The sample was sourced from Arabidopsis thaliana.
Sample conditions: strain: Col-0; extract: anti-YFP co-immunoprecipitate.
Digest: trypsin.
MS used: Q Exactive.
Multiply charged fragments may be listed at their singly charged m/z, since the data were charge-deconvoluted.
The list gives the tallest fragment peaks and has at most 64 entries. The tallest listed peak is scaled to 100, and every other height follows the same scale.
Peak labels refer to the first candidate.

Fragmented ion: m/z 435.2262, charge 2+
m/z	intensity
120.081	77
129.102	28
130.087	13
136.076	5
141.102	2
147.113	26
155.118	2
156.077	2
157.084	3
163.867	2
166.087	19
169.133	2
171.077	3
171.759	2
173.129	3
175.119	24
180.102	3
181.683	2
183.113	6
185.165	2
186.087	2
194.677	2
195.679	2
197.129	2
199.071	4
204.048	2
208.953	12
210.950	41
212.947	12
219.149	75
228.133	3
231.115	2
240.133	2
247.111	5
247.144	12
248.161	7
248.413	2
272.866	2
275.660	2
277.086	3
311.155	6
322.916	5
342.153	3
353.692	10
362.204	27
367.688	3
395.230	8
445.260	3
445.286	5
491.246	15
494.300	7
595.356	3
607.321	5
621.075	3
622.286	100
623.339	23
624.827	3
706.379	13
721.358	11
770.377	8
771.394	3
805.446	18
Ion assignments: 120.08 is imm. F; 129.10 is y1-H2O; 130.09 is y1-NH3; 147.11 is y1; 183.11 is b2-CH4SO; 247.11 is b2; 248.16 is y2; 395.23 is y3; 494.30 is y4; 622.29 is b5; 623.34 is y5; 706.38 is y6-CH4SO; 770.38 is y6
Likeliest peptide: VM(ox)EVFTK, very high, 99%
Mods: oxidation on M2
Chemical formula: C39H64N8O12S
Theoretical neutral mass: 868.4364 Da
Precursor mass error: +1.6 ppm
Intensity explained: 46%
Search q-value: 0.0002